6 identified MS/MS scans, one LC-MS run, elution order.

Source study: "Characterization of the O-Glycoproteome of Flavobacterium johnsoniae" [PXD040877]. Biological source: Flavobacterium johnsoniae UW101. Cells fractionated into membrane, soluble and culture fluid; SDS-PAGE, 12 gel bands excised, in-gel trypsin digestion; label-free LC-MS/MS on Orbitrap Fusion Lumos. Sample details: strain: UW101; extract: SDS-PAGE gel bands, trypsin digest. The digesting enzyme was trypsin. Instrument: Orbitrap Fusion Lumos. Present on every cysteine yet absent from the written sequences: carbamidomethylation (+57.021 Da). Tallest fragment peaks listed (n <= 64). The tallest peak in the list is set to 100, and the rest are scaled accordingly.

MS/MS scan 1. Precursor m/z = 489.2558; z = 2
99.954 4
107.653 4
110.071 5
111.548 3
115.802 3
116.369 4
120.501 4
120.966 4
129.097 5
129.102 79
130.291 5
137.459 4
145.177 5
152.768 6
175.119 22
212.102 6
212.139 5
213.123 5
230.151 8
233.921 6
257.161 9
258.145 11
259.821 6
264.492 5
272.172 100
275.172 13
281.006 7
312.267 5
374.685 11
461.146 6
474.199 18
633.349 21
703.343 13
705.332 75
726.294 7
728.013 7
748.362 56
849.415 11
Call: KTPNFDQK (confidence 90%)
Ion assignments:
  129.102 y1-H2O
  212.139 b2-H2O
  213.123 b2-NH3
  230.151 b2
  257.161 y2-H2O
  258.145 y2-NH3
  275.172 y2
  374.685 y6++
  474.199 internal PNFD
  703.343 b6
  748.362 y6
  849.415 y7

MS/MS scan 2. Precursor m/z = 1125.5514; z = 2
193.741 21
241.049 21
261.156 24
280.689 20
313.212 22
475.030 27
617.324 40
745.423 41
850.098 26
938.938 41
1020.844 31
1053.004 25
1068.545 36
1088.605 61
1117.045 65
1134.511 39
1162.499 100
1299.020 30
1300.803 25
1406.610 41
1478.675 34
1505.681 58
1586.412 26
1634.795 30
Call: DRDSATNSVSEPFVKDQINK (confidence 90%)
Ion assignments:
  261.156 y2
  617.324 y5
  745.423 y6
  938.938 b17++
  1088.605 y9
  1117.045 p-NH3++
  1162.499 b11
  1406.610 b13
  1505.681 b14

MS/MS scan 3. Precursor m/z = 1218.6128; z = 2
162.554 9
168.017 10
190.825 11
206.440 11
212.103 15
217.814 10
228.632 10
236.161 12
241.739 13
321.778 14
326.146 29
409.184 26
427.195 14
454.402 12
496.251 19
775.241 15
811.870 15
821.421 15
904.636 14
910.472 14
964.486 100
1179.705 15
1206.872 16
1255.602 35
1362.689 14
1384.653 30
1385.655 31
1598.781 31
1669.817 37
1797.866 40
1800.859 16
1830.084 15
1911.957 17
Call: VPNNTLGAATIEYQPGNSIGTYR (confidence 90%)
Ion assignments:
  212.103 internal PN
  326.146 internal PNN
  427.195 internal PNNT
  496.251 y4
  821.421 b9-NH3
  964.486 y9
  1255.602 y11
  1384.653 y12
  1385.655 y12 iso1
  1598.781 y14
  1669.817 y15
  1797.866 y17

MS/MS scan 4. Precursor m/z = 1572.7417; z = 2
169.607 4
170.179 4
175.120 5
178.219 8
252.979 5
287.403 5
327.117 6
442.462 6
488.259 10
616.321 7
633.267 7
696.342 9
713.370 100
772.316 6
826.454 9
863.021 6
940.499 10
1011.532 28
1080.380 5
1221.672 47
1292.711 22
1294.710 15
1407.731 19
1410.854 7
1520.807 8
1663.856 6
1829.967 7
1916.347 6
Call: FGNSNSAYSFNGAGSYIDAPIANIPQGNAAR (confidence 90%)
Ion assignments:
  175.120 y1
  488.259 y5
  616.321 y6
  696.342 y7-NH3
  713.370 y7
  826.454 y8
  940.499 y9
  1011.532 y10
  1221.672 y12
  1292.711 y13
  1407.731 y14

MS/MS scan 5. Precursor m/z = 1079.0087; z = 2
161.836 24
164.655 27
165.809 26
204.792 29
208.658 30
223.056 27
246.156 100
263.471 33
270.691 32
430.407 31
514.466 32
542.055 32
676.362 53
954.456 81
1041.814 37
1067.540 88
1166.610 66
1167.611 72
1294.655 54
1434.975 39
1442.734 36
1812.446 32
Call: ENGAETNFQVIYDTLTDAR (confidence 90%)
Ion assignments:
  246.156 y2
  676.362 y6
  954.456 y8
  1067.540 y9
  1166.610 y10
  1167.611 y10 iso1
  1294.655 y11

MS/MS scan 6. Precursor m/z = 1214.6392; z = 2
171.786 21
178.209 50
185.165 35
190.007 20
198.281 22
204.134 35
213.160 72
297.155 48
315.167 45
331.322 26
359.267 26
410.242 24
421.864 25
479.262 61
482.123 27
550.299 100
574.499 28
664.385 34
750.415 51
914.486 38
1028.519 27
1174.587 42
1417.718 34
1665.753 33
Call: LVINSIGWQSGVFNYSIAFQGK (confidence 90%)
Ion assignments:
  185.165 a2
  204.134 y2
  213.160 b2
  315.167 y3-NH3
  479.262 y4
  550.299 y5
  750.415 y7
  1174.587 y10
  1417.718 y13